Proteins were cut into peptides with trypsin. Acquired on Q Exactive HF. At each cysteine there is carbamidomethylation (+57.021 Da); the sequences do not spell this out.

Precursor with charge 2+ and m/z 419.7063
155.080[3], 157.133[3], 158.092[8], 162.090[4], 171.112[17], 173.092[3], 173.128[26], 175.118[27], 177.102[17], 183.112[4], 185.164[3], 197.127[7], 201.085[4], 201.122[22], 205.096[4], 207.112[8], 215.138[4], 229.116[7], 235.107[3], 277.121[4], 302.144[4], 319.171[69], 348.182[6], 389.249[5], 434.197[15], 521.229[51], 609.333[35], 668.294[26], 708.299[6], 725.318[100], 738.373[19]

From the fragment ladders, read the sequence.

The precursor, m/z 419.7063 with charge state 2+, has neutral mass 837.398 Da.

We read the y series from the C-terminus, starting from water plus a proton (19.018):
y1 175.118: +156.100 = R
y3 319.171: +144.053 = a gap that may be G + S (this step gives no order)
y4 434.197: +115.026 = D
y5 521.229: +87.032 = S
y6 668.294: +147.065 = F
y7 725.318: +57.024 = G
Subtracting the last y ion from MH+: 113.09 = L/I

The steps fix LGFSD<144.053>R, where a mass stands for residues that they leave open. Each L may be isoleucine.

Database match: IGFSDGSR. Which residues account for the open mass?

- GS: calculated 144.053, observed 144.053
Whole peptide: calculated 837.398 Da, measured 837.398.

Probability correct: 0.99
Fragment assignments:
mz,ion
158.09,y1-NH3
171.11,b2
175.12,y1
177.10,int GF-CO
205.10,int GF
207.11,int FS-CO
235.11,int FS
302.14,y3-NH3
319.17,y3
434.20,y4
521.23,y5
668.29,y6
708.30,y7-NH3
725.32,y7